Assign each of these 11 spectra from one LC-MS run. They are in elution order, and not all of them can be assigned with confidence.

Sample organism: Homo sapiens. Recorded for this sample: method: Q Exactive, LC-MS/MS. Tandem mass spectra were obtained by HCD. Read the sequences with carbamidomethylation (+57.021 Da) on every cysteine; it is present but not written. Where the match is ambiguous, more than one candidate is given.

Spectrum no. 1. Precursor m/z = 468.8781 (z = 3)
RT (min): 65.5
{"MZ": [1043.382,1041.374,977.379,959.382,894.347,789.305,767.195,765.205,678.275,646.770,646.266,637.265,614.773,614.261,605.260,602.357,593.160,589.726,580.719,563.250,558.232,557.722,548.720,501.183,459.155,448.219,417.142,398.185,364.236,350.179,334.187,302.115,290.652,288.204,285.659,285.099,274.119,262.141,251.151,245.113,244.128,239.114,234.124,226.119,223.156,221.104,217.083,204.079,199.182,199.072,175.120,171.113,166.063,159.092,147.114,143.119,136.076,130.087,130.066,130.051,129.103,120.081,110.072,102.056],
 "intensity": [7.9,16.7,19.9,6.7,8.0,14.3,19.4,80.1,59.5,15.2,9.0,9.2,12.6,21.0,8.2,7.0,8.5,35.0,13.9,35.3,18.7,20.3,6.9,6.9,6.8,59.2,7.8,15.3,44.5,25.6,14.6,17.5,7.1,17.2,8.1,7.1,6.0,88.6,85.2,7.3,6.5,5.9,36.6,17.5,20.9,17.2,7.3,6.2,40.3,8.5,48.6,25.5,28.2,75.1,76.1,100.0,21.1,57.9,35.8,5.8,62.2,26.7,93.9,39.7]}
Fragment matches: 147.114 y1 +K, 262.141 y2 +D, 448.219 y3 +W, 563.250 y4 +D, 678.275 y5 +D, 894.347 y7 +SE, 1041.374 y8 +M[Oxidation], 589.726 y9^2+ +H, 646.266 y10^2+ +L, 364.236 b3 +LLH, 129.103 y1-H2O, 130.087 y1-NH3, 244.128 y2-H2O, 245.113 y2-NH3, 789.305 y6-H2O, 580.719 y9-H2O^2+, 637.265 y10-H2O^2+, 290.652 b5-H2O^2+, 199.182 a2, 199.072 int SE-H2O, 217.083 int SE, 223.156 int LH-CO, 251.151 int LH, 274.119 int DW-CO, 302.115 int DW, 398.185 int LHM[Oxidation], 417.142 int DDW, 102.056 Imm-E, 110.072 Imm-H, 159.092 Imm-W
Putative peptide: LLHM[Oxidation]SEDDWDK (prob. 99%)
Molecular formula: C60H89N15O22S

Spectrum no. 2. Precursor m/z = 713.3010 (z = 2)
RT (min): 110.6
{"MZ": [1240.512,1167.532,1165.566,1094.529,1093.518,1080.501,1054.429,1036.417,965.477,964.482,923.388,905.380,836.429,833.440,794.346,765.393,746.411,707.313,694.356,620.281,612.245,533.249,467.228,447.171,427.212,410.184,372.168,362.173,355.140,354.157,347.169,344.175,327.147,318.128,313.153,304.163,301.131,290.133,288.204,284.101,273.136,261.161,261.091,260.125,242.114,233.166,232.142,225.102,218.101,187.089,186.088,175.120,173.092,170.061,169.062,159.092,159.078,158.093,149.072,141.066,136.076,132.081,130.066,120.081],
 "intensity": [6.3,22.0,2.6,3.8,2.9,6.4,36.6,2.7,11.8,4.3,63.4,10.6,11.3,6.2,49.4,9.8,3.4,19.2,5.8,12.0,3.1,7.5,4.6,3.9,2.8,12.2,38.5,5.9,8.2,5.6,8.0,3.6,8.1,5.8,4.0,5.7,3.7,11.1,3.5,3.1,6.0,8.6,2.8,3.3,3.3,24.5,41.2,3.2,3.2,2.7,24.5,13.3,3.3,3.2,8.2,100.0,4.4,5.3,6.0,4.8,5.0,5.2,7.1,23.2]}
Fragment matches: 175.120 y1 +R, 232.142 y2 +G, 347.169 y3 +D, 533.249 y4 +W, 620.281 y5 +S, 707.313 y6 +S, 354.157 y6^2+, 794.346 y7 +S, 923.388 y8 +E, 1054.429 y9 +M, 1240.512 y10 +W, 186.088 b2 +AN, 372.168 b3 +W, 905.380 y8-H2O, 1036.417 y9-H2O, 612.245 y10-NH3^2+, 169.062 b2-NH3, 355.140 b3-NH3, 158.093 a2, 344.175 a3, 261.091 int ME, 273.136 int NW-CO, 290.133 int WM-CO, 301.131 int NW, 318.128 int WM, 447.171 int WME, 159.092 Imm-W
Putative peptide: ANWMESSSWDGR (prob. 99%)
Molecular formula: C60H84N18O21S

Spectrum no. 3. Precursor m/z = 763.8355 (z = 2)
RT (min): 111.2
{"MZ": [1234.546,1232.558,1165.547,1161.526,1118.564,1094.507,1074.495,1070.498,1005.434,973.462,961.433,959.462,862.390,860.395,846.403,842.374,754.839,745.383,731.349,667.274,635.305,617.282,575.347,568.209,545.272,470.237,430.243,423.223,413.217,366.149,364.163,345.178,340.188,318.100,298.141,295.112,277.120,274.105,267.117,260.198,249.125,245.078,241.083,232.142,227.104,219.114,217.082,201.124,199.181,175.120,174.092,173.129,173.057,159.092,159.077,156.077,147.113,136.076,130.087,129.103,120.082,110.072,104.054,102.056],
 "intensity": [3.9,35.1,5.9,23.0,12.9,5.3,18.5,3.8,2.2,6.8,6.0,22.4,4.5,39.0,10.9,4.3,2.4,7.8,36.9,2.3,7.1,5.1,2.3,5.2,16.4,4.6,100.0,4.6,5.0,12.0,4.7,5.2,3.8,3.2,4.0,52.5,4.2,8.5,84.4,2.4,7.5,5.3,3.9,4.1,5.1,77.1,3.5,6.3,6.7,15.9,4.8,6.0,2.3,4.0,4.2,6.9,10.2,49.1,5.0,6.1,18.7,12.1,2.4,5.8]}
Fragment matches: 175.120 y1 +R, 232.142 y2 +G, 430.243 y4 +PT, 545.272 y5 +D, 731.349 y6 +W, 860.395 y7 +E, 959.462 y8 +V, 1074.495 y9 +D, 1161.526 y10 +S, 1232.558 y11 +A, 295.112 b2 +YM, 366.149 b3 +A, 568.209 b5 +SD, 667.274 b6 +V, 413.217 y4-NH3, 267.117 a2, 159.077 int AS, 274.105 int ASD, 102.056 Imm-E, 104.054 Imm-M, 136.076 Imm-Y, 159.092 Imm-W
Putative peptide: YMASDVEWDPTGR (prob. 99%)
Molecular formula: C66H95N17O23S

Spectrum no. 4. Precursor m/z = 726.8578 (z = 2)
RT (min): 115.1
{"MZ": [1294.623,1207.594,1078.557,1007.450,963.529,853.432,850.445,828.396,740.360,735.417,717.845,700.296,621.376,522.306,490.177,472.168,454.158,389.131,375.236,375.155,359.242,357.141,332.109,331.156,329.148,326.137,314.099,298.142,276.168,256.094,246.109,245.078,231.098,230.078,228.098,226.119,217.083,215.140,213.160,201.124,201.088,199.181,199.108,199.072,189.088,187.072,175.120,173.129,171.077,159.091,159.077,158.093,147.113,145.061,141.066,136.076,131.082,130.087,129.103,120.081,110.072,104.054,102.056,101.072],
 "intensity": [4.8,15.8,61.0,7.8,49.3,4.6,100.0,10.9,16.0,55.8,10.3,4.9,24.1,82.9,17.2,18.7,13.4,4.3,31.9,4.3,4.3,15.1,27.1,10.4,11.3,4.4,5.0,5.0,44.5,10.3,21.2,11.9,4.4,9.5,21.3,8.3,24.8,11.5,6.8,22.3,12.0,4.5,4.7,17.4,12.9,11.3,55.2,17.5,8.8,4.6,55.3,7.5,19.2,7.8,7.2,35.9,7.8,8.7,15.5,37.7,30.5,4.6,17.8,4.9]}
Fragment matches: 175.120 y1 +R, 276.168 y2 +T, 375.236 y3 +V, 522.306 y4 +F, 621.376 y5 +V, 735.417 y6 +N, 850.445 y7 +D, 963.529 y8 +L, 1078.557 y9 +D, 1207.594 y10 +E, 1294.623 y11 +S, 159.077 b2 +TG, 246.109 b3 +S, 375.155 b4 +E, 490.177 b5 +D, 158.093 y1-NH3, 141.066 b2-H2O, 228.098 b3-H2O, 357.141 b4-H2O, 472.168 b5-H2O, 131.082 a2, 717.845 precursor-H2O^2+, 145.061 int GS, 173.129 int VT-CO, 189.088 int SE-CO, 199.072 int SE-H2O, 201.124 int VT, 217.083 int SE, 230.078 int DN, 245.078 int ED, 314.099 int SED-H2O, 329.148 int DNV, 332.109 int SED, 389.131 int GSED, 102.056 Imm-E, 120.081 Imm-F
Putative peptide: TGSEDLDNVFVTR (prob. 99%)
Molecular formula: C61H97N17O24

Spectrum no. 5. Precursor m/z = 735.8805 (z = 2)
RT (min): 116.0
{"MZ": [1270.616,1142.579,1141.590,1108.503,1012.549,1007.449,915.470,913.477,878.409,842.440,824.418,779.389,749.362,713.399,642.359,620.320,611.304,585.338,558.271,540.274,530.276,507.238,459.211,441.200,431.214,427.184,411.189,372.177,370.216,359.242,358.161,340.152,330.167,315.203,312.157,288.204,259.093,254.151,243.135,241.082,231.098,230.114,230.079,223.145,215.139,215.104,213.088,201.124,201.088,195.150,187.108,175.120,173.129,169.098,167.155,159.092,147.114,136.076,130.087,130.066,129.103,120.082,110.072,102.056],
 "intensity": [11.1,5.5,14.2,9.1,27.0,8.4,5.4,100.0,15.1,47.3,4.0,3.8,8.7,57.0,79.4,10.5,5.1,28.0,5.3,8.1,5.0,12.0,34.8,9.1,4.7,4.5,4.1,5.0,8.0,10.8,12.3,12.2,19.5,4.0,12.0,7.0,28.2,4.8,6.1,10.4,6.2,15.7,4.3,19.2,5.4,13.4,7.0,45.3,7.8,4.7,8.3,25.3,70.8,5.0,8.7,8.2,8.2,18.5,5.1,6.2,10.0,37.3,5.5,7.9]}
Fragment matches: 175.120 y1 +R, 288.204 y2 +L, 359.242 y3 +A, 585.338 y5 +PE, 642.359 y6 +G, 713.399 y7 +A, 842.440 y8 +E, 913.477 y9 +A, 1012.549 y10 +V, 1141.590 y11 +E, 201.124 b2 +SI, 330.167 b3 +E, 459.211 b4 +E, 312.157 b3-H2O, 441.200 b4-H2O, 540.274 b5-H2O, 611.304 b6-H2O, 173.129 a2, 431.214 a4, 201.088 int AE, 215.139 int IE-CO, 231.098 int EE-CO, 241.082 int EE-H2O, 243.135 int IE, 259.093 int EE, 340.152 int EEV-H2O, 358.161 int EEV, 372.177 int IEE, 102.056 Imm-E
Putative peptide: SIEEVAEAGPEALR (prob. 99%)
Molecular formula: C62H103N17O24

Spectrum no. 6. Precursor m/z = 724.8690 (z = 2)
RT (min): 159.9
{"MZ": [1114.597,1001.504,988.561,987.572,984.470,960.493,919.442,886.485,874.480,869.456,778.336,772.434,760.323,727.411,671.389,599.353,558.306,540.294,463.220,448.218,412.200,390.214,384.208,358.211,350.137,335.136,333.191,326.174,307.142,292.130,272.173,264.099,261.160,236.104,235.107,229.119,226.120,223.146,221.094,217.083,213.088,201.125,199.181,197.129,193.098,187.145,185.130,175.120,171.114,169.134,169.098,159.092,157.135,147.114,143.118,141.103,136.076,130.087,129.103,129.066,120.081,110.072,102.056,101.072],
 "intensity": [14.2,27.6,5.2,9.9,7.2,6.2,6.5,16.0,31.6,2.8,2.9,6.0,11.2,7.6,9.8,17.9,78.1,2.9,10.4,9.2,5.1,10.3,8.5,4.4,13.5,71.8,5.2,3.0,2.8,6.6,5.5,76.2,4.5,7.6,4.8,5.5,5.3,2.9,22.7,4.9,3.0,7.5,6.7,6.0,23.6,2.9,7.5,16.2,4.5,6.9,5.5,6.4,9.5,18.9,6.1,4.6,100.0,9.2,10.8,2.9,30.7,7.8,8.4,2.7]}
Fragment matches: 147.114 y1 +K, 333.191 y2 +W, 390.214 y3 +G, 558.306 y5 +PA, 671.389 y6 +L, 772.434 y7 +T, 886.485 y8 +N, 1001.504 y9 +D, 1114.597 y10 +L, 264.099 b2 +[Carbamyl]-GY, 335.136 b3 +A, 448.218 b4 +L, 778.336 b7 +DNT, 129.103 y1-H2O, 130.087 y1-NH3, 869.456 y8-NH3, 984.470 y9-NH3, 760.323 b7-H2O, 236.104 a2, 307.142 a3, 101.072 int AG-CO, 129.066 int AG, 141.103 int PA-CO, 157.135 int AL-CO, 169.098 int PA, 185.130 int AL, 201.125 int LD-CO, 226.120 int PAG, 229.119 int LD, 235.107 int YA, 412.200 int PAGW, 463.220 int YALD, 136.076 Imm-Y, 159.092 Imm-W
Putative peptide: [Carbamyl]-GYALDNTLPAGWK (prob. 99%)
Molecular formula: C66H97N17O20

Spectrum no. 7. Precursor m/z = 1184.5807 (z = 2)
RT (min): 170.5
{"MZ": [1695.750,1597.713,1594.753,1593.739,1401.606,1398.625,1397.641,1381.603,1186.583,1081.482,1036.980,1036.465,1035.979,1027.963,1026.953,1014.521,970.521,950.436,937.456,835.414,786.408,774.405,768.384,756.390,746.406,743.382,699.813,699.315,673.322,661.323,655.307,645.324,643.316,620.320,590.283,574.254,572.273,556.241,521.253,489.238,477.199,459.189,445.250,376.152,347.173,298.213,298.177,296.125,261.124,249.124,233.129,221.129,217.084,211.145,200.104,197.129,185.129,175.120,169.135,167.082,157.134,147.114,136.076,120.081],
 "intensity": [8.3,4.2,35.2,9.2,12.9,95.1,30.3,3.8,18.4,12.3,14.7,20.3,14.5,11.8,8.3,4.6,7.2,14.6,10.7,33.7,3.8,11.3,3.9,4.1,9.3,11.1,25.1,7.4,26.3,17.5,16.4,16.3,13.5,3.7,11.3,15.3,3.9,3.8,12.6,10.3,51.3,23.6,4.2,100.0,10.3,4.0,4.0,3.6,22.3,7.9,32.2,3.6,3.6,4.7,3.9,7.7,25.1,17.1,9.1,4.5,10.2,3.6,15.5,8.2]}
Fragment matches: 175.120 y1 +R, 521.253 y4 +NTM, 620.320 y5 +V, 835.414 y7 +NT, 950.436 y8 +N[Deamidated], 1081.482 y9 +M, 1398.625 y12 +PGY, 699.813 y12^2+, 1594.753 y14 +PV, 1035.979 y18^2+, 185.129 b2 +LA, 298.213 b3 +L, 774.405 b7, 970.521 b9 +PV, 1381.603 y12-NH3, 1026.953 y18-H2O^2+, 756.390 b7-H2O, 157.134 a2, 746.406 a7, 298.177 int TPV, 376.152 int PYD, 445.250 int ALPY, 477.199 int PYDT, 489.238 int LPYD, 574.254 int PYDTP, 673.322 int PYDTPV, 136.076 Imm-Y
Putative peptide: LALPYDTPVPGYMN[Deamidated]NTVNTMR (prob. 98%)
Molecular formula: C104H162N26O33S2

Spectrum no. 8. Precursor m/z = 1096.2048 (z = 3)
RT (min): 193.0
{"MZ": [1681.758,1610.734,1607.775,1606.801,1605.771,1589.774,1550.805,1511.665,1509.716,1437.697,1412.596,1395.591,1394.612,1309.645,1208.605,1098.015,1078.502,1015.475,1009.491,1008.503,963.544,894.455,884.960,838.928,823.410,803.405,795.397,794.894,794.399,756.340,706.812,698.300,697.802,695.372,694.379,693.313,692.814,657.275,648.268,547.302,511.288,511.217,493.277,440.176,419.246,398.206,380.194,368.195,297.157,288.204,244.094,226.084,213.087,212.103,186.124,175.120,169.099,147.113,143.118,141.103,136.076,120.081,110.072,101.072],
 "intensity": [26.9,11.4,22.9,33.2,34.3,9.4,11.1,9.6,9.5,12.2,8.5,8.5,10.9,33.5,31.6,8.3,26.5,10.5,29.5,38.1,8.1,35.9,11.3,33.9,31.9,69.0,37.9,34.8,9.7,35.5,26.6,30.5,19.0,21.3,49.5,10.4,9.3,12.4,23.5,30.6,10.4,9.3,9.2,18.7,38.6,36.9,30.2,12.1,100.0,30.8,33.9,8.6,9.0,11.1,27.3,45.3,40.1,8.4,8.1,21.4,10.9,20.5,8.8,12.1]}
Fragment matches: 175.120 y1 +R, 288.204 y2 +L, 419.246 y3 +M, 547.302 y4 +Q, 694.379 y5 +F, 823.410 y6 +E, 894.455 y7 +A, 1008.503 y8 +N, 1208.605 y10 +LS, 1309.645 y11 +T, 1437.697 y12 +Q, 803.405 y14^2+ +PA, 838.928 y15^2+ +A, 244.094 b2 +EN, 657.275 b13^2+, 1412.596 b14 +V, 706.812 b14^2+, 1511.665 b15 +V, 756.340 b15^2+, 1610.734 b16 +V, 1681.758 b17 +A, 1078.502 y9-NH3, 794.399 y14-H2O^2+, 794.894 y14-NH3^2+, 226.084 b2-H2O, 440.176 b4-H2O, 511.217 b5-H2O, 648.268 b13-H2O^2+, 1394.612 b14-H2O, 1395.591 b14-NH3, 697.802 b14-H2O^2+, 698.300 b14-NH3^2+, 141.103 int AP-CO, 169.099 int AP, 297.157 int PAQ, 368.195 int APAQ, 398.206 int PAQT, 511.288 int PAQTL, 101.072 Imm-Q, 110.072 Imm-H, 120.081 Imm-F, 795.397 y14-NH3^2+ isotope
Putative peptide: ENVDAMGVHTGDSVVVAPAQTLSNAEFQMLR (prob. 99%)
Molecular formula: C139H224N40O48S2

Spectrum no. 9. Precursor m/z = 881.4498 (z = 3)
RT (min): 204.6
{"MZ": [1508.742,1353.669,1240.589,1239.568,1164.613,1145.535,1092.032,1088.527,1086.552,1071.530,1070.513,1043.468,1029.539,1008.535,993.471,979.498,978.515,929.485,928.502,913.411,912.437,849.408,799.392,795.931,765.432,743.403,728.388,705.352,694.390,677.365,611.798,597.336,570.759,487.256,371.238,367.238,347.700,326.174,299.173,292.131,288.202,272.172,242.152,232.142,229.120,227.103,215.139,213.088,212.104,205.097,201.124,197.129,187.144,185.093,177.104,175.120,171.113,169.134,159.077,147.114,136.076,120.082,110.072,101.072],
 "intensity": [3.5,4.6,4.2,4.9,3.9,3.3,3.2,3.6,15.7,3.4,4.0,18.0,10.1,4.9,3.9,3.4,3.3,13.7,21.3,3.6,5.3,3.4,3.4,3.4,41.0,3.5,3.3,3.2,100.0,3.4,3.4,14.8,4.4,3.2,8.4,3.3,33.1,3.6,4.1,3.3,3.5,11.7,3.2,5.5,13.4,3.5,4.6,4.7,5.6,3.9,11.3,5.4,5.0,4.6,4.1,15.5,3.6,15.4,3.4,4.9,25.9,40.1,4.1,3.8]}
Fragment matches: 175.120 y1 +R, 272.172 y2 +P, 371.238 y3 +V, 597.336 y5 +PE, 299.173 y5^2+, 694.390 y6 +P, 347.700 y6^2+, 765.432 y7 +A, 928.502 y8 +Y, 1029.539 y9 +T, 1086.552 y10 +G, 229.120 b2 +VE, 912.437 b8, 1043.468 b9 +M, 570.759 b10^2+ +P, 1239.568 b11 +V, 705.352 b13^2+ +LG, 677.365 y6-NH3, 743.403 y14-NH3^2+, 849.408 b16-NH3^2+, 201.124 a2, 159.077 int GT, 169.134 int PV-CO, 171.113 int LG, 177.104 int GF-CO, 197.129 int PV, 205.097 int GF, 227.103 int PE, 326.174 int PEV, 367.238 int PVLG, 110.072 Imm-H, 120.082 Imm-F, 136.076 Imm-Y
Putative peptide: VELNDGHFMPVLGFGTYAPPEVPR (prob. 90%)
Molecular formula: C122H180N30O34S

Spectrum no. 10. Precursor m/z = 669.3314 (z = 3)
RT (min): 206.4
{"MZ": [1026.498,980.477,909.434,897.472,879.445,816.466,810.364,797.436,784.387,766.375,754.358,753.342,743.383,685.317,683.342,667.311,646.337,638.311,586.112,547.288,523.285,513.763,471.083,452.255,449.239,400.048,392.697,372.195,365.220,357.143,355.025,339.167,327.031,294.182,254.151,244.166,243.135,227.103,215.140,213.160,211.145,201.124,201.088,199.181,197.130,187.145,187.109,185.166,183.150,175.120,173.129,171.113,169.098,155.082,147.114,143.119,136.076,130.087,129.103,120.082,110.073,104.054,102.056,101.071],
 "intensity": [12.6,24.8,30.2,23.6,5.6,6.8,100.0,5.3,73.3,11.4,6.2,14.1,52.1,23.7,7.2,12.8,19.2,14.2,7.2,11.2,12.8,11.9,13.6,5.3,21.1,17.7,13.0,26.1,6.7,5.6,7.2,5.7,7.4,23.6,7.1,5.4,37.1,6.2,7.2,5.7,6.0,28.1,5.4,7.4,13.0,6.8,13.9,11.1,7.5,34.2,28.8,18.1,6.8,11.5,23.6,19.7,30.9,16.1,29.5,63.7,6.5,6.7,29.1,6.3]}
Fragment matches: 147.114 y1 +K, 294.182 y2 +F, 365.220 y3 +A, 452.255 y4 +S, 523.285 y5 +A, 638.311 y6 +N[Deamidated], 753.342 y7 +D, 810.364 y8 +G, 909.434 y9 +V, 980.477 y10 +A, 685.317 b8, 784.387 b9 +V, 897.472 b10 +I, 129.103 y1-H2O, 130.087 y1-NH3, 667.311 b8-H2O, 766.375 b9-H2O, 171.113 a2, 155.082 int PG, 185.166 int VI-CO, 201.088 int EA, 213.160 int VI, 215.140 int IE-CO, 243.135 int IE, 357.143 int PGSD, 102.056 Imm-E, 120.082 Imm-F
Putative peptide: TPGSDVAGVIEAVGDN[Deamidated]ASAFK (prob. 99%)
Molecular formula: C86H136N22O33

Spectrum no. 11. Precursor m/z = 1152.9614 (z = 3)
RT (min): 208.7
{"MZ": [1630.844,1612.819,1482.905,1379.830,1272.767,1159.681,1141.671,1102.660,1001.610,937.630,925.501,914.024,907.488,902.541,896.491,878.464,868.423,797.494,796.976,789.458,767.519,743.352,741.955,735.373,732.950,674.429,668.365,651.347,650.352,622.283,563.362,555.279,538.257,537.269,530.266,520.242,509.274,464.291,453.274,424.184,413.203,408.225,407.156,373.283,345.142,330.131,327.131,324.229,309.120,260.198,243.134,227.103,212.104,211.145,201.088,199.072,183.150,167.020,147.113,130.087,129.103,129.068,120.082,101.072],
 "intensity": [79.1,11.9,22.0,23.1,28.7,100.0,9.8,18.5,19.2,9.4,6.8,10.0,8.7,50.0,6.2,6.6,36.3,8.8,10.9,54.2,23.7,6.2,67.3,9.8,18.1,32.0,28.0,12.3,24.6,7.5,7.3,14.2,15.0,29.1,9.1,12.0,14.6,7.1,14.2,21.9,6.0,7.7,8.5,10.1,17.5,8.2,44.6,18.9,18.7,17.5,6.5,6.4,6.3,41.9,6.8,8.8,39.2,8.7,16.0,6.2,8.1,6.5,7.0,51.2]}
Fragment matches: 147.113 y1 +K, 260.198 y2 +L, 373.283 y3 +L, 674.429 y6 +GML, 789.458 y7 +D, 902.541 y8 +I, 1001.610 y9 +V, 1102.660 y10 +T, 1159.681 y11 +G, 1272.767 y12 +L, 1482.905 y14 +PL, 741.955 y14^2+, 914.024 y17^2+ +ESQ, 129.103 y1-H2O, 130.087 y1-NH3, 1141.671 y11-H2O, 732.950 y14-H2O^2+, 796.976 y15-H2O^2+, 324.229 int PLL, 327.131 int ESQ-H2O, 345.142 int ESQ, 101.072 Imm-Q, 120.082 Imm-F
Putative peptide: KMKFLSLDLQGDPRESQPLLGTVIDGMLLLK as its M+1 isotope (prob. 40%) / KMKFLSLDLQGDPRESQ[Deamidated]PLLGTVIDGMLLLK (prob. 25%) / KMKFLSLDLQ[Deamidated]GDPRESQPLLGTVIDGMLLLK (prob. 20%)